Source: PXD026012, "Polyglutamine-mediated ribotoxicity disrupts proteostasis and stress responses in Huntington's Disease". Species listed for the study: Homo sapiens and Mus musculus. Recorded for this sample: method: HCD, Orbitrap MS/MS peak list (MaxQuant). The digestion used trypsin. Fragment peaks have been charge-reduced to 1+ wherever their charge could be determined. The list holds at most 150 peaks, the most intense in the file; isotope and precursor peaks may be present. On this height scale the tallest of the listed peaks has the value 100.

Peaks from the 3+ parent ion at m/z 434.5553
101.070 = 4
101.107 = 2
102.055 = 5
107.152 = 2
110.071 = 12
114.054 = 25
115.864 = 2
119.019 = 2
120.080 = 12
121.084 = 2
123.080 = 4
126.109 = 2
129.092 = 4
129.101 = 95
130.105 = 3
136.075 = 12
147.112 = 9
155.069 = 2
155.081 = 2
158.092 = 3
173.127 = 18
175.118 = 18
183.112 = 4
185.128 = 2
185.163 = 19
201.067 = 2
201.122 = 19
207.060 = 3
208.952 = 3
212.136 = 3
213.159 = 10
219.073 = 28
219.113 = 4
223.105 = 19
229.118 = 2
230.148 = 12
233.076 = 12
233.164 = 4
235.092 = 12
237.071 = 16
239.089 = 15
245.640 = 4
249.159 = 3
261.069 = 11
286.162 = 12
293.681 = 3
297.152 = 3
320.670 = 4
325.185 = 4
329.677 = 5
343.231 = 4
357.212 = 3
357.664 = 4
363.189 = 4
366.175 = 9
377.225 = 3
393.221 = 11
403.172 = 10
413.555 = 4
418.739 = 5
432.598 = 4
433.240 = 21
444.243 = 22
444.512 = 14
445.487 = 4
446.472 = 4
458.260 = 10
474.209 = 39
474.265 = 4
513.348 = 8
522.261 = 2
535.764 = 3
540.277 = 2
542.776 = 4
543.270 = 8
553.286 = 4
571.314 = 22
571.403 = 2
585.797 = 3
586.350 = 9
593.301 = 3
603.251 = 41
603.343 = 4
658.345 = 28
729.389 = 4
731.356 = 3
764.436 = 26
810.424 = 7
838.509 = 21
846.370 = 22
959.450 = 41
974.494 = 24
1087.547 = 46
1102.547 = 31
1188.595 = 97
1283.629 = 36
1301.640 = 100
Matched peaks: 175.118 y(1), 474.265 y(4), 571.314 y(5), 286.162 y(5)^2, 658.345 y(6), 329.677 y(6)^2, 213.159 b(2), 158.092 y(1)-NH3, 320.670 y(6)-H2O^2, 185.163 a(2), 1301.640 p, 102.055 imm. E
Top candidate: LVC[Carbamidomethyl]SSPSPAEVR
How sure: fairly high, 90%
Modified residues: carbamidomethylation on C3 | Formula: C54H92N16O19S | Calculated monoisotopic mass: 1300.6445 Da | Backbone bonds with an ion: 5 of 11 | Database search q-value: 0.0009 | Taxon: Mus musculus | Precursor neutral mass: 1300.644 Da | Residues whose order the peaks leave open: L1-V2, C3-P6, A9-V11